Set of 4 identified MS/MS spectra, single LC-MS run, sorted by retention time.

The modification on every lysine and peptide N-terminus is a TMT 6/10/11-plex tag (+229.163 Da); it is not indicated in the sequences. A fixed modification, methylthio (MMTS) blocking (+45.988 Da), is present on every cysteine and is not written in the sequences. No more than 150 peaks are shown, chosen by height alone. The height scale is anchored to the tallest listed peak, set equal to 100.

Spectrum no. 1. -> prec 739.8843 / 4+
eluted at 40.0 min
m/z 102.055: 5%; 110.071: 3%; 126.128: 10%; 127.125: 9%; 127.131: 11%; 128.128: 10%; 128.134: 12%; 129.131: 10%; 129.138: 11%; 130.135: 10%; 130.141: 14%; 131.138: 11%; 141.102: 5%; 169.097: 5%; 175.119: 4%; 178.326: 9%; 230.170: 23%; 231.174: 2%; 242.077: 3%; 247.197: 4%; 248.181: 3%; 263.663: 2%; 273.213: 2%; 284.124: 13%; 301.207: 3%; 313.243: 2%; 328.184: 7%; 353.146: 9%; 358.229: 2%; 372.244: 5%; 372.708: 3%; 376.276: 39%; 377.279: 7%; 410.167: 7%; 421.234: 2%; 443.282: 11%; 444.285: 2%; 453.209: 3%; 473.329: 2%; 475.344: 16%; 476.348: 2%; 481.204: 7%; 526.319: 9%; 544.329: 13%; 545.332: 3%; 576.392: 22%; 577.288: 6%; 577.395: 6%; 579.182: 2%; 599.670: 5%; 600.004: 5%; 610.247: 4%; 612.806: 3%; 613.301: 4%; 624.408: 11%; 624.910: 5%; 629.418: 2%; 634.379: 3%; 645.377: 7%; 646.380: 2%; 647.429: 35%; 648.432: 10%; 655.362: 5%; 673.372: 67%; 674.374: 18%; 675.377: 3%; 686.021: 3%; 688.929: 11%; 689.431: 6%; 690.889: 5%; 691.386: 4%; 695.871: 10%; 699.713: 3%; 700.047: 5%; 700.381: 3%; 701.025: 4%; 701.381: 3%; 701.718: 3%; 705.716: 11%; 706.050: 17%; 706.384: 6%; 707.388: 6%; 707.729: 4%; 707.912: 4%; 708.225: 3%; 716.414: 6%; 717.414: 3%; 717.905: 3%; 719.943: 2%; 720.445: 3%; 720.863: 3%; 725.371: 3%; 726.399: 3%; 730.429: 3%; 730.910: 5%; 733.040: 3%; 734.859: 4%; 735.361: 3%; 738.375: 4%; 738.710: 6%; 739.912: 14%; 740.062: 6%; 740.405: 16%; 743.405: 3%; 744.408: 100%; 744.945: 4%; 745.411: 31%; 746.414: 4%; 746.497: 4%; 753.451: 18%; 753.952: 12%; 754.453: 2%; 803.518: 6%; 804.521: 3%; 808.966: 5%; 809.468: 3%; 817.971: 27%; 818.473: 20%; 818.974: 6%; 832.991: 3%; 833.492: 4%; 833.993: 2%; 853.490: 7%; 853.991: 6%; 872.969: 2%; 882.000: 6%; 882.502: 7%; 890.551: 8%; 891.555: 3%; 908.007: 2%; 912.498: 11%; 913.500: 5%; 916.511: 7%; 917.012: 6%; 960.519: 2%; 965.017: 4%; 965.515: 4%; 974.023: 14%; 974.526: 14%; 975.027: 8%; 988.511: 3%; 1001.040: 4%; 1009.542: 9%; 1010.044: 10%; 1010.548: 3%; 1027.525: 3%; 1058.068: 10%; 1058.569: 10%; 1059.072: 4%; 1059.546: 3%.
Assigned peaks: 376.276 = y1 +K | 475.344 = y2 +V | 576.392 = y3 +T | 647.429 = y4 +A | 746.497 = y5 +V | 803.518 = y6 +G | 890.551 = y7 +S | 624.408 = y8++ +K | 688.929 = y9++ +E | 753.451 = y10++ +E | 817.971 = y11++ +E | 853.490 = y12++ +A | 882.000 = y13++ +G | 301.207 = b1 +A | 372.244 = b2 +A | 443.282 = b3 +A | 544.329 = b4 +T | 673.372 = b5 +E | 744.408 = b6 +A | 912.498 = b8 +PA | 1027.525 = b9 +D | 629.418 = y4-H2O | 808.966 = y11-H2O++ | 916.511 = y14-H3PO4++ | 974.023 = y15-H3PO4++ | 1009.542 = y16-H3PO4++ | 1058.068 = y17-H3PO4++ | 526.319 = b4-H2O | 655.362 = b5-H2O | 726.399 = b6-H2O | 273.213 = a1 | 645.377 = a5 | 716.414 = a6 | 141.102 = int AP-CO | 169.097 = int AP | 284.124 = int PAD | 579.182 = int PADS[+79.9663]GA | 102.055 = immonium E | 230.170 = whole tag | 126.128 = tag reporter | 127.125 = tag reporter | 127.131 = tag reporter | 128.128 = tag reporter | 128.134 = tag reporter | 129.131 = tag reporter | 129.138 = tag reporter | 130.135 = tag reporter | 130.141 = tag reporter | 131.138 = tag reporter | 231.174 = whole tag isotope | 377.279 = y1 isotope | 444.285 = b3 isotope | 476.348 = y2 isotope | 545.332 = b4 isotope | 577.395 = y3 isotope | 624.910 = y8++ isotope | 646.380 = a5 isotope | 648.432 = y4 isotope | 674.374 = b5 isotope | 675.377 = b5 2nd isotope | 689.431 = y9++ isotope | 717.414 = a6 isotope | 745.411 = b6 isotope | 746.414 = b6 2nd isotope | 753.952 = y10++ isotope | 754.453 = y10++ 2nd isotope | 804.521 = y6 isotope | 809.468 = y11-H2O++ isotope | 818.473 = y11++ isotope | 818.974 = y11++ 2nd isotope | 853.991 = y12++ isotope | 882.502 = y13++ isotope | 891.555 = y7 isotope | 913.500 = b8 isotope | 917.012 = y14-H3PO4++ isotope | 974.526 = y15-H3PO4++ isotope | 975.027 = y15-H3PO4++ 2nd isotope | 1010.044 = y16-H3PO4++ isotope | 1010.548 = y16-H3PO4++ 2nd isotope | 1058.569 = y17-H3PO4++ isotope | 1059.072 = y17-H3PO4++ 2nd isotope
Proposed peptide: AAATEAPADS[+79.9663]GAEEEKSGVATVK
P(correct): 0.99
Cleavages seen: 21 of 22 | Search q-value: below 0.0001 | Residues the ladder does not order: P7-A8

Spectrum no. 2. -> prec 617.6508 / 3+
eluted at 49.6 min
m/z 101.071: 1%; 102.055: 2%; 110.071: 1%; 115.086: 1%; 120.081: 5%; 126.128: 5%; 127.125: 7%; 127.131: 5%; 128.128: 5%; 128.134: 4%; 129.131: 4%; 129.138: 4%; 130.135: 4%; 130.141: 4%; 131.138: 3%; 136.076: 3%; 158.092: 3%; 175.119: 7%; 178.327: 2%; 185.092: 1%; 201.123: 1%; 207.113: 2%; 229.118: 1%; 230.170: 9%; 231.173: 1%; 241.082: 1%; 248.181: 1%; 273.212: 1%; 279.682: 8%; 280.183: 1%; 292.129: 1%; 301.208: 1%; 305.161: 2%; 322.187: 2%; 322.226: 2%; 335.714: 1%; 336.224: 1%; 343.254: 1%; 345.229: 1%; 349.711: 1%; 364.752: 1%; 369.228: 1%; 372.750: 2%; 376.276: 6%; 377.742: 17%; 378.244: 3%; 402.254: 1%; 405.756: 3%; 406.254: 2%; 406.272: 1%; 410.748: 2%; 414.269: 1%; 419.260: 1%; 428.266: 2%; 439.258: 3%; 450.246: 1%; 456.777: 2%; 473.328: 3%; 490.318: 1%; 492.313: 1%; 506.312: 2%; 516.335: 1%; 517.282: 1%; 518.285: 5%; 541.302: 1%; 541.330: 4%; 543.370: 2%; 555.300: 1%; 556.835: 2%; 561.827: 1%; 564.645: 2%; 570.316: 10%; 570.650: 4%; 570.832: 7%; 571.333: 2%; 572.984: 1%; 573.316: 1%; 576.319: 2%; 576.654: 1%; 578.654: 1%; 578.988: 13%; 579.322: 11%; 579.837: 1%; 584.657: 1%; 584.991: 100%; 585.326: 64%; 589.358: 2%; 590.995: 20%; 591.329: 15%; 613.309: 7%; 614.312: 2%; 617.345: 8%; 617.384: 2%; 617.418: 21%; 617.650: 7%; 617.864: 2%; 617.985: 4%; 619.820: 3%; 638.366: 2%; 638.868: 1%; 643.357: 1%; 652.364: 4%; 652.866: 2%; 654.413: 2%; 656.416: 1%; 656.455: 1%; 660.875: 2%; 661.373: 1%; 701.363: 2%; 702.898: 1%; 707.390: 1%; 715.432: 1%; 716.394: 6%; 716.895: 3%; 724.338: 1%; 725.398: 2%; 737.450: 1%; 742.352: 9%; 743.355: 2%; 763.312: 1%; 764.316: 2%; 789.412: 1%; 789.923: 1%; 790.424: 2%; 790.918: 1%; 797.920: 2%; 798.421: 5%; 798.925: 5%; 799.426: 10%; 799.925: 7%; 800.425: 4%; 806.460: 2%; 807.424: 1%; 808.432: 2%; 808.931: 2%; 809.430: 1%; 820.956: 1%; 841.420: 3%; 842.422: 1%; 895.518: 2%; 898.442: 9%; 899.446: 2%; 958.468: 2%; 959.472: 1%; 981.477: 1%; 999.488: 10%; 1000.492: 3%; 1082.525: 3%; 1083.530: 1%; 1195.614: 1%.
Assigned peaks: 175.119 = y1 +R | 322.187 = y2 +F | 450.246 = y3 +Q | 613.309 = y4 +Y | 742.352 = y5 +E | 841.420 = y6 +V | 898.442 = y7 +G | 999.488 = y8 +T | 301.208 = b1 +A | 402.254 = b2 +T | 279.682 = b3++ +R | 336.224 = b4++ +L | 555.300 = b8++ | 619.820 = b9++ +E | 158.092 = y1-NH3 | 305.161 = y2-NH3 | 724.338 = y5-H2O | 981.477 = y8-H2O | 1082.525 = y9-H3PO4 | 1195.614 = y10-H3PO4 | 541.330 = b3-NH3 | 654.413 = b4-NH3 | 377.742 = b5-H3PO4++ | 428.266 = b6-H3PO4++ | 456.777 = b7-H3PO4++ | 506.312 = b8-H3PO4++ | 570.832 = b9-H3PO4++ | 652.364 = b10-H3PO4++ | 716.394 = b11-H3PO4++ | 789.923 = b12-H3PO4++ | 273.212 = a1 | 584.991 = precursor-H3PO4+++ | 617.650 = precursor+++ | 201.123 = int VE-CO | 229.118 = int VE | 292.129 = int YQ | 101.071 = immonium Q | 102.055 = immonium E | 120.081 = immonium F | 136.076 = immonium Y | 230.170 = whole tag | 126.128 = tag reporter | 127.125 = tag reporter | 127.131 = tag reporter | 128.128 = tag reporter | 128.134 = tag reporter | 129.131 = tag reporter | 129.138 = tag reporter | 130.135 = tag reporter | 130.141 = tag reporter | 131.138 = tag reporter | 231.173 = whole tag isotope | 280.183 = b3++ isotope | 378.244 = b5-H3PO4++ isotope | 571.333 = b9-H3PO4++ isotope | 585.326 = precursor-H3PO4+++ isotope | 614.312 = y4 isotope | 617.985 = precursor+++ isotope | 652.866 = b10-H3PO4++ isotope | 716.895 = b11-H3PO4++ isotope | 743.355 = y5 isotope | 790.424 = b12-H3PO4++ isotope | 842.422 = y6 isotope | 899.446 = y7 isotope | 1000.492 = y8 isotope | 1083.530 = y9-H3PO4 isotope
Proposed peptide: ATRLT[+79.9663]TGVEYQFR
P(correct): 0.99
Cleavages seen: 12 of 12 | Residues the ladder does not order: none

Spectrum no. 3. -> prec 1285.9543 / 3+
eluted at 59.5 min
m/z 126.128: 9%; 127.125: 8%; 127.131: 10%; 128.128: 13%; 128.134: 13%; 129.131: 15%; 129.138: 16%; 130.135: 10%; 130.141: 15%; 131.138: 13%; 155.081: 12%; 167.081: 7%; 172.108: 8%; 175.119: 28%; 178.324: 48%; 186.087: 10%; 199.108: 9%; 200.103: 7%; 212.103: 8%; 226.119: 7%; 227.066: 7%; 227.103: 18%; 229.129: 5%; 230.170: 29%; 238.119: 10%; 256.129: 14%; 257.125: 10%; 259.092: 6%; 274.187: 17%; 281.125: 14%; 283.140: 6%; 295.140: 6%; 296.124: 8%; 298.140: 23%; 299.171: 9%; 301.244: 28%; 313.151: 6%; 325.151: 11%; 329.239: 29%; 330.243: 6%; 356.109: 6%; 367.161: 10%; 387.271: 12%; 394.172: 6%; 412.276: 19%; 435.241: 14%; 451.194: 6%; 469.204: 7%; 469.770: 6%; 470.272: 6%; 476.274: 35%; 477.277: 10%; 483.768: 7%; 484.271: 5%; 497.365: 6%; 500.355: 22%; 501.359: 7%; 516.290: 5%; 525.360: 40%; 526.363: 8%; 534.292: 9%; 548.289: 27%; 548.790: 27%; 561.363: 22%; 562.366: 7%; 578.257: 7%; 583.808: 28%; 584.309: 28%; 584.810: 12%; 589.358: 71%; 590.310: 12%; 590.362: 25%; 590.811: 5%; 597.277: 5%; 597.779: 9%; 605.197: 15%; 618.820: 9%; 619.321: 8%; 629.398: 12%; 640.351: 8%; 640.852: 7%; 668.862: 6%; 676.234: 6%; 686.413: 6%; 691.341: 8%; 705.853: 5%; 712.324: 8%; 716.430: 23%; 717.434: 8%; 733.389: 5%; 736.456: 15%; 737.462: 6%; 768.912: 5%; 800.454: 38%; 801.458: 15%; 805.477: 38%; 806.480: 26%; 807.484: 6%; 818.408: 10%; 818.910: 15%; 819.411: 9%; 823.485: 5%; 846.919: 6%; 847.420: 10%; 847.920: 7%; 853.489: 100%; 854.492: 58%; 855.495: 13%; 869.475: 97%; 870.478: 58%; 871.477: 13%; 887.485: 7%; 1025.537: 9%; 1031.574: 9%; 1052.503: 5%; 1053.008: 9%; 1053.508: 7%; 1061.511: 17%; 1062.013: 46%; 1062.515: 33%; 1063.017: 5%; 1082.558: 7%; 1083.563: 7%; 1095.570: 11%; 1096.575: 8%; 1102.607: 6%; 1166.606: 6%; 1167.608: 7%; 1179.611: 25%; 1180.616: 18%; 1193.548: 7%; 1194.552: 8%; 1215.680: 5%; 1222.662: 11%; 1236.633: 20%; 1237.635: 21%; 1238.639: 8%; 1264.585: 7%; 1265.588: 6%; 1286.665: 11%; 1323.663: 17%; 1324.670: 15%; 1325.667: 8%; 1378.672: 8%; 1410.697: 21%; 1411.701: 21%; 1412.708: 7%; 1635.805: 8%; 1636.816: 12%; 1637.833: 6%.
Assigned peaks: 175.119 = y1 +R | 274.187 = y2 +V | 387.271 = y3 +I | 500.355 = y4 +L | 629.398 = y5 +E | 716.430 = y6 +S | 853.489 = y7 +H | 1025.537 = y9 +GD | 1082.558 = y10 +G | 1179.611 = y11 +P | 590.310 = y11++ | 1236.633 = y12 +G | 618.820 = y12++ | 1323.663 = y13 +S | 1410.697 = y14 +S | 705.853 = y14++ | 1635.805 = y17 +PGA | 818.408 = y17++ | 846.919 = y18++ +G | 1061.511 = y23++ | 329.239 = b1 +V | 476.274 = b2 +M[+15.9949] | 589.358 = b3 +L | 686.413 = b4 +P | 800.454 = b5 +N | 1193.548 = b8 +S[+79.9663]PE | 1264.585 = b9 +A | 1052.503 = y23-H2O++ | 412.276 = b2-CH4SO | 525.360 = b3-CH4SO | 736.456 = b5-CH4SO | 869.475 = b6-H3PO4 | 1095.570 = b8-H3PO4 | 1166.606 = b9-H3PO4 | 301.244 = a1 | 561.363 = a3 | 155.081 = int PG | 172.108 = int QA-CO | 186.087 = int GQ | 199.108 = int TP | 200.103 = int QA | 212.103 = int PN | 226.119 = int PGA | 227.103 = int PE | 238.119 = int TPG-H2O | 256.129 = int TPG | 257.125 = int GQA | 283.140 = int GPGA | 298.140 = int PEA | 299.171 = int LGQ | 313.151 = int PGAS | 605.197 = int PNS[+79.9663]PE | 676.234 = int PNS[+79.9663]PEA | 230.170 = whole tag | 126.128 = tag reporter | 127.125 = tag reporter | 127.131 = tag reporter | 128.128 = tag reporter | 128.134 = tag reporter | 129.131 = tag reporter | 129.138 = tag reporter | 130.135 = tag reporter | 130.141 = tag reporter | 131.138 = tag reporter | 330.243 = b1 isotope | 477.277 = b2 isotope | 501.359 = y4 isotope | 526.363 = b3-CH4SO isotope | 562.366 = a3 isotope | 590.362 = b3 isotope | 590.811 = y11++ isotope | 619.321 = y12++ isotope | 717.434 = y6 isotope | 737.462 = b5-CH4SO isotope | 801.458 = b5 isotope | 818.910 = y17++ isotope | 819.411 = y17++ 2nd isotope | 847.420 = y18++ isotope | 847.920 = y18++ 2nd isotope | 854.492 = y7 isotope | 855.495 = y7 2nd isotope | 870.478 = b6-H3PO4 isotope | 871.477 = b6-H3PO4 2nd isotope | 1053.008 = y23-H2O++ isotope | 1053.508 = y23-H2O++ 2nd isotope | 1083.563 = y10 isotope | 1096.575 = b8-H3PO4 isotope | 1167.608 = b9-H3PO4 isotope | 1180.616 = y11 isotope | 1194.552 = b8 isotope | 1237.635 = y12 isotope | 1238.639 = y12 2nd isotope | 1265.588 = b9 isotope | 1324.670 = y13 isotope | 1325.667 = y13 2nd isotope | 1411.701 = y14 isotope | 1412.708 = y14 2nd isotope | 1636.816 = y17 isotope
Proposed peptide: VM[+15.9949]LPNS[+79.9663]PEALGQATPGTSSGPGASSGPGGDHSELIVR
P(correct): 0.99
Cleavages seen: 23 of 36 | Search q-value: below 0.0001 | Residues the ladder does not order: S6-E8, L10-T14, P15-S19, P21-A23, G29-D30

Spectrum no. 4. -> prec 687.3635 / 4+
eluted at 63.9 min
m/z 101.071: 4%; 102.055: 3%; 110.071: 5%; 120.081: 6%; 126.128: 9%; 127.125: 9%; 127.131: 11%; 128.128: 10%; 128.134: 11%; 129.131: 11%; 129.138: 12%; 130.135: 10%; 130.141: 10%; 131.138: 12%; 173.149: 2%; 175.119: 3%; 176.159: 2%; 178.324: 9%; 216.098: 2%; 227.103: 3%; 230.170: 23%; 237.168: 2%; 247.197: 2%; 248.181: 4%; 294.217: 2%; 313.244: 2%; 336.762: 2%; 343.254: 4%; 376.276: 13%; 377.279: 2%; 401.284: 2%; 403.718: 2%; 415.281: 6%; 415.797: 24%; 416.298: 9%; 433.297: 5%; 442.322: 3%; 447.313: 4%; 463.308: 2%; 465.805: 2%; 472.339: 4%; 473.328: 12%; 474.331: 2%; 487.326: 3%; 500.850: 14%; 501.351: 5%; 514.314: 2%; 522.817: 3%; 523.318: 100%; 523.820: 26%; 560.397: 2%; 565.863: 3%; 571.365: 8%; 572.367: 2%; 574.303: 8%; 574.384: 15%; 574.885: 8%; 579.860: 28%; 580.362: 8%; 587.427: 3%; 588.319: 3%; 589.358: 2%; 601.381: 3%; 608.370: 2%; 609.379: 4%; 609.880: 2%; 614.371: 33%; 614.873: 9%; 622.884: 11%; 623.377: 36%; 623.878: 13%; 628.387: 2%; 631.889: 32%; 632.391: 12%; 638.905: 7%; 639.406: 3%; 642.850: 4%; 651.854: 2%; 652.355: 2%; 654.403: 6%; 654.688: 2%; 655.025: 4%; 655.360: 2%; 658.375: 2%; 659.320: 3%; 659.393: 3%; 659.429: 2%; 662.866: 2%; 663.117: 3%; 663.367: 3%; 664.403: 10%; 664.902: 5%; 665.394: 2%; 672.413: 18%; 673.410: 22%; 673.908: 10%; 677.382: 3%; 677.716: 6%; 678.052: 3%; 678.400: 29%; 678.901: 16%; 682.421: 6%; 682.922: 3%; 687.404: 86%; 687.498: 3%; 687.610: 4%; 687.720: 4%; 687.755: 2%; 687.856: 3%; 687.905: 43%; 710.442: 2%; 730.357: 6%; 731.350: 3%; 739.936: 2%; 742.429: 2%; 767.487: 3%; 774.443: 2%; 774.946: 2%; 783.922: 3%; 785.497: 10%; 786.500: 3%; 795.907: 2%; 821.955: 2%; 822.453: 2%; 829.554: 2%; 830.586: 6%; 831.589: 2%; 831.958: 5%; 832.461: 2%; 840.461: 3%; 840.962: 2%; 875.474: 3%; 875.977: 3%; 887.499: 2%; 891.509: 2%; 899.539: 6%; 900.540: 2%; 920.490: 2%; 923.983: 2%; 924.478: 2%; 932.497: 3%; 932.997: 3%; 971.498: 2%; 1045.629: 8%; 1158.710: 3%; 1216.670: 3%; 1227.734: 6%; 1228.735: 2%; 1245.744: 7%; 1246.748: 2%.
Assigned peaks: 376.276 = y1 +K | 830.586 = y3 +PK | 415.797 = y3++ | 472.339 = y4++ +I | 500.850 = y5++ +G | 574.384 = y6++ +F | 638.905 = y7++ +E | 682.421 = y8++ +S | 739.936 = y9++ +D | 343.254 = b1 +I | 442.322 = b2 +V | 571.365 = b3 +E | 672.413 = b4 +T | 785.497 = b5 +I | 899.539 = b6 +N | 673.410 = y8-H2O++ | 774.443 = y10-H3PO4++ | 831.958 = y11-H3PO4++ | 875.474 = y12-H3PO4++ | 932.497 = y13-H3PO4++ | 654.403 = b4-H2O | 767.487 = b5-H2O | 102.055 = immonium E | 120.081 = immonium F | 230.170 = whole tag | 126.128 = tag reporter | 127.125 = tag reporter | 127.131 = tag reporter | 128.128 = tag reporter | 128.134 = tag reporter | 129.131 = tag reporter | 129.138 = tag reporter | 130.135 = tag reporter | 130.141 = tag reporter | 131.138 = tag reporter | 377.279 = y1 isotope | 416.298 = y3++ isotope | 501.351 = y5++ isotope | 572.367 = b3 isotope | 574.885 = y6++ isotope | 639.406 = y7++ isotope | 673.908 = y8-H2O++ isotope | 682.922 = y8++ isotope | 774.946 = y10-H3PO4++ isotope | 786.500 = b5 isotope | 831.589 = y3 isotope | 832.461 = y11-H3PO4++ isotope | 875.977 = y12-H3PO4++ isotope | 900.540 = b6 isotope | 932.997 = y13-H3PO4++ isotope
Proposed peptide: IVETINSDS[+79.9663]DSEFGIPKK
P(correct): 0.85
Cleavages seen: 14 of 17 | Residues the ladder does not order: S7-S9, P16-K17

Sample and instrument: The sample was prepared from Mus musculus. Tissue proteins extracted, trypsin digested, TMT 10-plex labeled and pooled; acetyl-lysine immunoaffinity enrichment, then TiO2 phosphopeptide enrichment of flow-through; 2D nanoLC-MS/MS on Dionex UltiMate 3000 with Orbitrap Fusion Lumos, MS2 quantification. Experimental condition: strain: C57BL/6J; material: quadriceps muscle; extract: TiO2 phosphopeptide enrichment (acetyl-lysine flow-through); sex: male; mixed groups: young, aged, aged + Corylin, pooled reference. The digestion used trypsin. Measured on Orbitrap Fusion Lumos.